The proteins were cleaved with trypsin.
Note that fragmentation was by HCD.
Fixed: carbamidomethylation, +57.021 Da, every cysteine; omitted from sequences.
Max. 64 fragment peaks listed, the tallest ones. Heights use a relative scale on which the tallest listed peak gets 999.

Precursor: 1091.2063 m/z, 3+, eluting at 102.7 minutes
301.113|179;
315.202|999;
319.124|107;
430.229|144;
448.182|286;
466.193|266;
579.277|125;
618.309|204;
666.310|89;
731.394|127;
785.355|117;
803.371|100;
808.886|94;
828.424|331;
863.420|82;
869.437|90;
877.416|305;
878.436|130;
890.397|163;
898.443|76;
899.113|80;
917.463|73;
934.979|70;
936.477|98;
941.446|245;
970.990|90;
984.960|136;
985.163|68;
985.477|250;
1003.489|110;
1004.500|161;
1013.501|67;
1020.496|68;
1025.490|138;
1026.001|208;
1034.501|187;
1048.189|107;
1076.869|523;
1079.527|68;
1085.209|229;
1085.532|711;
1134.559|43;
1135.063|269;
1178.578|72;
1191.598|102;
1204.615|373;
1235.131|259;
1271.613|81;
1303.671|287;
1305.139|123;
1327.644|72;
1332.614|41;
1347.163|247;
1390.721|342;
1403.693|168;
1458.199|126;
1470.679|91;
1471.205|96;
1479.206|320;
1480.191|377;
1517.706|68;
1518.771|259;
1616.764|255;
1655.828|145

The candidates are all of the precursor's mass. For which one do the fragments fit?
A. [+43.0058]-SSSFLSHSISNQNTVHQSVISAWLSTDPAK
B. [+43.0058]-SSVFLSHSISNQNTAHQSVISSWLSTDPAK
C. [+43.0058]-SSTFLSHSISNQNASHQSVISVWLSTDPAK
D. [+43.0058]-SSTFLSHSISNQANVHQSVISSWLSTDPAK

D

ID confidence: 0.99
Marked peaks: y3 +PAK (315.20), y4 +D (430.23), y6 +ST (618.31), y7 +L (731.39), y8 +W (917.46), y9 +S (1004.50), y11 +IS (1204.62), y12 +V (1303.67), y13 +S (1390.72), y14 +Q (1518.77), y15 +H (1655.83), y15^2 (828.42), y17^2 +NV (934.98), y21^2 (1135.06), y22^2 +I (1191.60), y23^2 +S (1235.13), y25^2 +SH (1347.16), y26^2 +L (1403.69), y27^3 +F (985.16), b3 +[+43.0058]-SST (319.12), b4 +F (466.19), b5 +L (579.28), b6 +S (666.31), b7 +H (803.37), b8 +S (890.40), b9 +I (1003.49), b12 +SNQ (1332.61), b14 +AN (1517.71), b15 +V (1616.76), b15^2 (808.89), b16^2 +H (877.42), b17^2 +Q (941.45), b18^2 +S (984.96), b19^2 +V (1034.50), b21^2 +IS (1134.56), b24^2 +SWL (1327.64), b27^2 +STD (1479.21), y16-NH3^2 (869.44), b3-H2O (301.11), b4-H2O (448.18), b7-H2O (785.36), b9-H2O (985.48), b19-H2O^2 (1025.49), b27-NH3^2 (1470.68), parent-H2O^3 (1085.21), parent-NH3^3 (1085.53), b19-H2O^2 iso1 (1026.00)